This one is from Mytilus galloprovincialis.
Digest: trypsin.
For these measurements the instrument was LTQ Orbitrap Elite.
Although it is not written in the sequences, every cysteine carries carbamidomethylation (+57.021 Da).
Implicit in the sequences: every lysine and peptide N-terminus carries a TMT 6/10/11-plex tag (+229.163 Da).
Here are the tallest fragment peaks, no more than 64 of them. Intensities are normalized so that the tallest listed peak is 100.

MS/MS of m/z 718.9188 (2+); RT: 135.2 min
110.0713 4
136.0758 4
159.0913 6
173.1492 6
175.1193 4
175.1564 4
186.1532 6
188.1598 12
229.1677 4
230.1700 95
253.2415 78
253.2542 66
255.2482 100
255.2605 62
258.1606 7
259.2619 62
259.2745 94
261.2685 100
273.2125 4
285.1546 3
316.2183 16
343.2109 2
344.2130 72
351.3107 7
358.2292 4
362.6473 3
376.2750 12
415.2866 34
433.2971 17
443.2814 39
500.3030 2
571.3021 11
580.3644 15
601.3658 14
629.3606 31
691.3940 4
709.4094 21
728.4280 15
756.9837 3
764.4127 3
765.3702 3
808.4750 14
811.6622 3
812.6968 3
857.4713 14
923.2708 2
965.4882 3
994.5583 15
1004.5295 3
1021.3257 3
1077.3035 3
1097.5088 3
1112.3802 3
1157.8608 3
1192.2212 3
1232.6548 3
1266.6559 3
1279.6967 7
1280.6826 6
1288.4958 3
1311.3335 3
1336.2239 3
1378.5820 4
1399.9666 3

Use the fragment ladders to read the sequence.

For the precursor at m/z 718.9188 in charge state 2+, the neutral mass is 1435.823 Da.

y series (read from the C-terminus; start 19.018, water plus a proton):
y1 376.2750: +357.2572 = K(+229.16)
y2 433.2971: +57.0221 = G
y3 580.3644: +147.0673 = F
y4 709.4094: +129.0450 = E
y5 808.4750: +99.0656 = V
y6 994.5583: +186.0833 = W
MH+ minus the last y ion: 442.27 = a gap, perhaps G + R, or N + V, after taking off the terminal +229.16

b series | from N-terminus | start H+ (1.007):
b1 344.2130: +343.2057 = N with the terminal +229.16
b2 443.2814: +99.0684 = V
b3 629.3606: +186.0792 = W
b4 728.4280: +99.0674 = V
b5 857.4713: +129.0433 = E
Gap from the last b ion to MH+ - H2O: 561.35 = an unread stretch

The spectrum matches NVWVEFGK, whose calculated mass is 1435.823 Da.

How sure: 0.99
Fragment ions: 159.0913 is Imm-W | 230.1700 is intact tag | 316.2183 is a1 | 344.2130 is b1 | 376.2750 is y1 | 415.2866 is a2 | 433.2971 is y2 | 443.2814 is b2 | 580.3644 is y3 | 601.3658 is a3 | 629.3606 is b3 | 691.3940 is y4-H2O | 709.4094 is y4 | 728.4280 is b4 | 808.4750 is y5 | 857.4713 is b5 | 994.5583 is y6